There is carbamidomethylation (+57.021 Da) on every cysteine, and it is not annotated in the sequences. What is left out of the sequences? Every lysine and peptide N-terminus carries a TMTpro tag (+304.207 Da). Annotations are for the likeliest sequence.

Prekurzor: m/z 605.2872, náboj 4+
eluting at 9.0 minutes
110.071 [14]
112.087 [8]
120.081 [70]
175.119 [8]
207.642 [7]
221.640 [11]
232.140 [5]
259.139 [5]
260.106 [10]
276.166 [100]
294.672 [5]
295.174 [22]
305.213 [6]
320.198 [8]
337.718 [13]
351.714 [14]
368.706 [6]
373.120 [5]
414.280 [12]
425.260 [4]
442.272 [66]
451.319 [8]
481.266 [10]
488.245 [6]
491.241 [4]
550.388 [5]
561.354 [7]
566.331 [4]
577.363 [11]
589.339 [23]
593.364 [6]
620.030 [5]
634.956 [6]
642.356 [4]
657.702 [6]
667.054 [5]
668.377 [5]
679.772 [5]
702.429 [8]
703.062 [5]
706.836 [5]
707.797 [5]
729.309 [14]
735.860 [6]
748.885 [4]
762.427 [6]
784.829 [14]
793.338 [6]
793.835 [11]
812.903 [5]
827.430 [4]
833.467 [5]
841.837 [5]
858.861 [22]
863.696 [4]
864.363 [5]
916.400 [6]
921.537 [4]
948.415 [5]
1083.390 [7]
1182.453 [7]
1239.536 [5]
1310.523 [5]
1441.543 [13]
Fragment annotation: 175.119 is y1 +R, 276.166 is y2 +T, 488.245 is y4 +PD, 948.415 is y8, 679.772 is y11(2+) +VCE[Cation:Na], 729.309 is y12(2+) +V, 793.338 is y13(2+) +Q, 858.861 is y14(2+) +M, 442.272 is b1 +H, 221.640 is b1(2+), 589.339 is b2 +F, 295.174 is b2(2+), 702.429 is b3 +I, 351.714 is b3(2+), 833.467 is b4 +M, 481.266 is b5(2+) +Q, 735.860 is b9(2+), 259.139 is y2-17, 784.829 is y13-17(2+), 812.903 is b11-18(2+), 414.280 is a1, 260.106 is MQ internal, 373.120 is CPD internal, 110.071 is immonium H, 112.087 is immonium R-17, 120.081 is immonium F, 305.213 is intact tag, 793.835 is y13(2+) isotope
Match: HFIMQVVCEATQCPDTR, carrying a sodium ion in place of a proton (+21.982 Da) at an undetermined site
Estimated confidence: 0.90
Species: Homo sapiens

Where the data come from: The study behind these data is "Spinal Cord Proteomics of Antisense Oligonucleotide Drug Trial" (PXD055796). The sample was sourced from Homo sapiens. Sample conditions: run type: fraction series; material: spinal cord tissue; extract: high-pH reversed-phase peptide fraction; fraction: 06. The digestion used trypsin. Instrument and fragmentation method: Orbitrap Astral, HCD.